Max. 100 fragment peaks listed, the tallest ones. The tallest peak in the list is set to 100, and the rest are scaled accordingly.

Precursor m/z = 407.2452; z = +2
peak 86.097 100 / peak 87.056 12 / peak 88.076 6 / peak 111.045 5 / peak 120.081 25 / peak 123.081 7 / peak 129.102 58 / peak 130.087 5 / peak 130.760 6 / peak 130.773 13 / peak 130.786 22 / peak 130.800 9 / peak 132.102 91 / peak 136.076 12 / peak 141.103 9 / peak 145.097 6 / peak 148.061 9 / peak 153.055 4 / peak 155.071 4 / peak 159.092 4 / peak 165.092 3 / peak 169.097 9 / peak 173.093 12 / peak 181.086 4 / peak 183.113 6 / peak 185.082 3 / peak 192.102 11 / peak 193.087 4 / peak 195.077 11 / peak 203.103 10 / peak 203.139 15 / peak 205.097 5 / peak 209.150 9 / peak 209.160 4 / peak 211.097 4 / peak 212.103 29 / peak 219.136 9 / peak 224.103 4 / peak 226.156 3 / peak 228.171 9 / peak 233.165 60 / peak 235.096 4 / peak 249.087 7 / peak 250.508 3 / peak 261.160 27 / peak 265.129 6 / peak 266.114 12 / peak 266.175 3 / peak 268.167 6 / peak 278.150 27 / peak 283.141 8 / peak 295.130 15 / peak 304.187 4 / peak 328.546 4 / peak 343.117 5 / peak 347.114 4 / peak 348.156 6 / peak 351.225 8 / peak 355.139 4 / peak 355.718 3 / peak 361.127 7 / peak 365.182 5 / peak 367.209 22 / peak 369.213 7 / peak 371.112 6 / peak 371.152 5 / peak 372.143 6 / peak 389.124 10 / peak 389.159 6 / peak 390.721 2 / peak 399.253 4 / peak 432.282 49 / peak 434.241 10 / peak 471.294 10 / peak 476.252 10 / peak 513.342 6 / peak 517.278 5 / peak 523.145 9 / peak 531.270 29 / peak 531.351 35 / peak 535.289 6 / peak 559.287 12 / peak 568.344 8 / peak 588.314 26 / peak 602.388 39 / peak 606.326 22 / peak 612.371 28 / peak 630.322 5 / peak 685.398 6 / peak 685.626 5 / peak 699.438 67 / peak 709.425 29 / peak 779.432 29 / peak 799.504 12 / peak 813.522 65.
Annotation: 132.102: y1 +L; 203.139: y2 +A; 304.187: y3 +T; 432.282: y4 +K; 531.351: y5 +V; 602.388: y6 +A; 699.438: y7 +P; 212.103: b2 +NP; 283.141: b3 +A; 513.342: y5-H2O; 195.077: b2-NH3; 265.129: b3-H2O; 266.114: b3-NH3; 365.182: b4-NH3; 87.056: a1; 268.167: internal-PAV; 568.344: internal-PAVKTA; 86.097: Imm-L/I
What it could be:
1) NPAVKTAL [99%]
Elemental formula: C36H64N10O11 | Theoretical neutral mass: 812.4756 Da | Share of listed intensity explained: 36% | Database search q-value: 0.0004 | Protein: Zinc finger and BTB domain-containing protein 40 (ZBTB40, Q9NUA8) | Protein positions: 320-327 | Protein's organism: Homo sapiens | Stretches of unproven order: none

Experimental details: The sample was obtained from Homo sapiens. The study sought tumor-specific antigens for an anti-leukemia vaccine by deep profiling of MHC class I-presented peptides from primary acute myeloid leukemia samples of 19 patients. Immunopeptidomes were searched against personalized canonical proteomes derived from each patient's RNA sequencing. One patient sample was expanded as a xenograft tumor in immunodeficient mice. Experimental condition: material: leukemic blasts; clinical group: acute myeloid leukemia; extract: MHC class I peptides. These peptides were analyzed without prior protease digestion. Spectra from Q Exactive HF.